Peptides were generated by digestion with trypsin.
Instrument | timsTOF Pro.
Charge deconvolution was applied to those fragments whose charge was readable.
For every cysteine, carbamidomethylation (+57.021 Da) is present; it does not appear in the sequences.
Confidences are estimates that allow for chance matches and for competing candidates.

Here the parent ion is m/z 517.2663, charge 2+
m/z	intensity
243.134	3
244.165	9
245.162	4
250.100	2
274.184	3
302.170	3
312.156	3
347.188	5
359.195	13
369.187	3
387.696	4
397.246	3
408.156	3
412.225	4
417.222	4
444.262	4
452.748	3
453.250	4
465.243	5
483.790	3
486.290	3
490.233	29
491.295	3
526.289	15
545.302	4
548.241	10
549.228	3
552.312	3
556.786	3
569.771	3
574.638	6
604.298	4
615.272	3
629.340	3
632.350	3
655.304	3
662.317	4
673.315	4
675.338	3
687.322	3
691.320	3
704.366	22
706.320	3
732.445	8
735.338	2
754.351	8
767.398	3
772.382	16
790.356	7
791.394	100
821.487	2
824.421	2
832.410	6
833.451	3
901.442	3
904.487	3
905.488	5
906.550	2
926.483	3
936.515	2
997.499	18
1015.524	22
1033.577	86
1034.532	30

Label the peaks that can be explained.
y2	244.17
y3	359.20
y4	490.23
y5	704.37
y6	791.39
y7	904.49
y7(2+)	452.75
b2	243.13
b5	675.34
b6	790.36
y6-NH3(2+)	387.70
b3-H2O	312.16
b4-H2O	526.29
a3	302.17
int(SK[hydroxyisobutyryl]MD)	548.24

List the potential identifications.
ELSK[hydroxyisobutyryl]MDPK (90%)